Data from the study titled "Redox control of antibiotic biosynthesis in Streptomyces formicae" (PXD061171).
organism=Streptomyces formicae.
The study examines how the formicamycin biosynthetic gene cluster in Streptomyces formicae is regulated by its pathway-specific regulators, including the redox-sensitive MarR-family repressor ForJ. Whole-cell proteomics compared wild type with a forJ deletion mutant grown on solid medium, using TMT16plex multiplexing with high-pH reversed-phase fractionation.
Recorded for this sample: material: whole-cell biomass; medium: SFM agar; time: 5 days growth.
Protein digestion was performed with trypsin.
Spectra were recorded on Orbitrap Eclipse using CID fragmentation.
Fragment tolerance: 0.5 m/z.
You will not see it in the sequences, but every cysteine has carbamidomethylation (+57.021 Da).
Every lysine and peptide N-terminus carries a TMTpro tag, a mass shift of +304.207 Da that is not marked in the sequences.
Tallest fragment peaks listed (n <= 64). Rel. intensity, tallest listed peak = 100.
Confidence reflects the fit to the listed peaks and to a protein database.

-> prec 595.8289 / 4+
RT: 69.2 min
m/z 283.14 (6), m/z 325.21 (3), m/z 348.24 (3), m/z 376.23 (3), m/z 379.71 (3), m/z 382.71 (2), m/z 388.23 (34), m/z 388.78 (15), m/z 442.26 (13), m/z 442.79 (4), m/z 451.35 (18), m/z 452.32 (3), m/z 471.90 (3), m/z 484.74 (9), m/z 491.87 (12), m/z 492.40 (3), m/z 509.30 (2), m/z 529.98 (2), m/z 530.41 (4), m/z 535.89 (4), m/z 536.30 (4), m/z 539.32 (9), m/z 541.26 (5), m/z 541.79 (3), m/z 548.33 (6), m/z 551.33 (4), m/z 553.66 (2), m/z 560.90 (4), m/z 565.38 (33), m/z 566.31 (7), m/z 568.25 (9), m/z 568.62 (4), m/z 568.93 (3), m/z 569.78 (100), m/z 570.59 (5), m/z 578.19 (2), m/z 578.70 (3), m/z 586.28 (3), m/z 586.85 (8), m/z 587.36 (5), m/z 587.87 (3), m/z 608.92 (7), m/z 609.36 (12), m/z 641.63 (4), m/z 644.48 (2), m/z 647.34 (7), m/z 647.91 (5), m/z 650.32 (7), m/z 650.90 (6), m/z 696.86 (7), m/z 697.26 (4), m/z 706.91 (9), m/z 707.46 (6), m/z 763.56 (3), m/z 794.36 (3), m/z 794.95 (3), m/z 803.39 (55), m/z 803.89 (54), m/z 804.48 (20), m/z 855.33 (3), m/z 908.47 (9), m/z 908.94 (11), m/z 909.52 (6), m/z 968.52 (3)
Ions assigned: 803.39 (b12^2), 388.23 (y4^2), 565.38 (y2), 451.35 (y1), 908.94 (b14^2), 484.74 (b6^2), 706.91 (y10^2), 566.31 (y2 13C), 855.33 (b5), 452.32 (y1 13C), 968.52 (b6), 763.56 (y11^2)
Proposed sequence: GADCFLIQSHTAPINK
Confidence: 0.99
Lower-ranked matches: none found
Mods: only the fixed ones | Theoretical neutral mass: 2379.2866 Da | Matched intensity: 31%